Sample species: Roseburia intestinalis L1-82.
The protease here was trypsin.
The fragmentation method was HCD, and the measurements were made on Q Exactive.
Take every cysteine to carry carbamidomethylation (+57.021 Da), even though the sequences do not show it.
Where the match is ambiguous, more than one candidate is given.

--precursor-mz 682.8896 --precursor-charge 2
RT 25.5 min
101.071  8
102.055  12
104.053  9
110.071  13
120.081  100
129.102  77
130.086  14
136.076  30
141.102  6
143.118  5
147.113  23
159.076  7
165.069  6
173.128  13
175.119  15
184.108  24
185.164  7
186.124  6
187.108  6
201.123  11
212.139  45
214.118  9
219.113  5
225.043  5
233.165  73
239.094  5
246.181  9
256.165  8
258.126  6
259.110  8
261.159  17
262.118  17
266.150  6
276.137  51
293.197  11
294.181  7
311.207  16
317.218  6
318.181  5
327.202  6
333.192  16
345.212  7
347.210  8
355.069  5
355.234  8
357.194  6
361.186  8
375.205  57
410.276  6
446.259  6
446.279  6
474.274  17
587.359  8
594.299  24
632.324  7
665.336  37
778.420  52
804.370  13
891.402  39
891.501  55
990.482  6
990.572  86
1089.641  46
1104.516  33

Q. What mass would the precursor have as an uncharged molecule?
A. 1363.765 Da, the result of (m/z minus 1.00728) times 2.

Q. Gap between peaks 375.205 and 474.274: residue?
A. The spacing comes out at 99.069. That corresponds to valine (V), residue mass 99.068.

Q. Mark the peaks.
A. 175.119 (y1 +R), 333.192 (y3 +GT), 594.299 (y6 +GGF), 665.336 (y7 +A), 778.420 (y8 +L), 891.501 (y9 +I), 446.259 (y9++), 990.572 (y10 +V), 1089.641 (y11 +V), 276.137 (b2 +M[+15.9949]K), 375.205 (b3 +V), 474.274 (b4 +V), 587.359 (b5 +I), 212.139 (b2-CH4SO), 258.126 (b2-H2O), 259.110 (b2-NH3), 311.207 (b3-CH4SO), 357.194 (b3-H2O), 410.276 (b4-CH4SO), 347.210 (a3), 446.279 (a4), 159.076 (internal GT), 262.118 (internal GGF), 355.234 (internal ILAG), 104.053 (M immonium), 120.081 (F immonium)

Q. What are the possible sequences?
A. M[+15.9949]KVVILAGGFGTR (0.99)
Likely interfering peptide: LFGGVSGDADEAVK (2+), giving 147.113 (y1), 246.181 (y2), 261.159 (b2), 317.218 (y3), 318.181 (b3), 632.324 (y6), 804.370 (y8), 891.402 (y9), 1104.516 (y12)